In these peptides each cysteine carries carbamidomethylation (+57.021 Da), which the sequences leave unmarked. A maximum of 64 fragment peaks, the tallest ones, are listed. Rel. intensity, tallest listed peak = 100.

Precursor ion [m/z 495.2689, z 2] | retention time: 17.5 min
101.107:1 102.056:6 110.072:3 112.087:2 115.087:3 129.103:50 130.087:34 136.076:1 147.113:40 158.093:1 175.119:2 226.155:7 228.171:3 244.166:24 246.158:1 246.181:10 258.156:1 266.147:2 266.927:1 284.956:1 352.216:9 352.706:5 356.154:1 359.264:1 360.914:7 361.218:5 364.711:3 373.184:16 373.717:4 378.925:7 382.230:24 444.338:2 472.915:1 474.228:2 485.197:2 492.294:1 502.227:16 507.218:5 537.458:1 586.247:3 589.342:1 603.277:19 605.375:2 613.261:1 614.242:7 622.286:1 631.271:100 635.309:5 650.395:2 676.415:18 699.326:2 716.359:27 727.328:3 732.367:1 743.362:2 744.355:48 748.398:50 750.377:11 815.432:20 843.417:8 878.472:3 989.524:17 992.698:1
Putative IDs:
#1 RTDEEIVK [high]
Modified residues: none; Molecular formula: C41H72N12O16; Monoisotopic mass: 988.5189 Da; Bonds covered: 6 of 7; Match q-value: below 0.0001; Protein: shikimate dehydrogenase (NADP(+)) (HMPREF9195_01327, A0AA87TEV9); Residues: 150-157; Observed mass: 988.523 Da; Residues whose order the peaks leave open: R1-T2
Marked peaks: 101.107 is K immonium, 102.056 is E immonium, 112.087 is R-NH3 immonium, 129.103 is y1-H2O, 130.087 is y1-NH3, 147.113 is y1, 228.171 is y2-H2O, 246.181 is y2, 258.156 is b2, 356.154 is b3-NH3, 359.264 is y3, 373.184 is b3, 474.228 is a4, 485.197 is b4-NH3, 502.227 is b4, 603.277 is a5, 613.261 is b5-H2O, 614.242 is b5-NH3, 631.271 is b5, 716.359 is a6, 727.328 is b6-NH3, 732.367 is y6, 744.355 is b6, 815.432 is a7, 843.417 is b7, 989.524 is parent

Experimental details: Conditions of this sample: material: cell pellet. Digestion was done with trypsin. Analysis was carried out on Q Exactive.